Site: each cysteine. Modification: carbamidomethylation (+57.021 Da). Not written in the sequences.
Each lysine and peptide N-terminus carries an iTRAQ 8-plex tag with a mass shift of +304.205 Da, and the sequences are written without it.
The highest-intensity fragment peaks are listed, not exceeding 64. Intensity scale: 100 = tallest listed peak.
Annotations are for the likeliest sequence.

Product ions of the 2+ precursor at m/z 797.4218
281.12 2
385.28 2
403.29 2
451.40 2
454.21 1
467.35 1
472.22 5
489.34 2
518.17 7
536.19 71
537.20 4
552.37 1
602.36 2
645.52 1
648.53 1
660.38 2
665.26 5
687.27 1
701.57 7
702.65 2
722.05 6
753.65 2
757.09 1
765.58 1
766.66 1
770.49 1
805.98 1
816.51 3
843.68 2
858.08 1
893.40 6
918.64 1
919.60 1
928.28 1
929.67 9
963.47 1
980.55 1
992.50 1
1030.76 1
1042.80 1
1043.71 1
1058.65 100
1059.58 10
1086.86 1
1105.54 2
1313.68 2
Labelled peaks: y2 at 281.12; b2-NH3 at 472.22; y5-H2O at 518.17; y5 at 536.19; y5 iso1 at 537.20; y6 at 665.26; b4 at 701.57; b4 iso1 at 702.65; b5 at 816.51; y8 at 893.40; b6 at 929.67; b7 at 1058.65; b7 iso1 at 1059.58; b10 at 1313.68
First choice: AILVDLEPGTM[Oxidation]D 0.90; AILVDLEP[Oxidation]GTMD 0.05
Elemental formula: C62[13C]7H116N15[15N]O24S
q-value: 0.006
Neutral mass: 1592.829 Da
Specificity: one end was not made by the enzyme
Residues whose order the peaks leave open: A1-V4, P8-T10, M11-D12

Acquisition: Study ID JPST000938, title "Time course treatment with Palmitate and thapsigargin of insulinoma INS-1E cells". The biological source of the sample is Rattus rattus. Recorded for this sample: material: INS-1E insulinoma cells; strain: INS-1E. Digestion enzyme: trypsin. How were the spectra acquired? On LTQ Orbitrap Velos, using CID. Fragment tolerance: 0.5 m/z.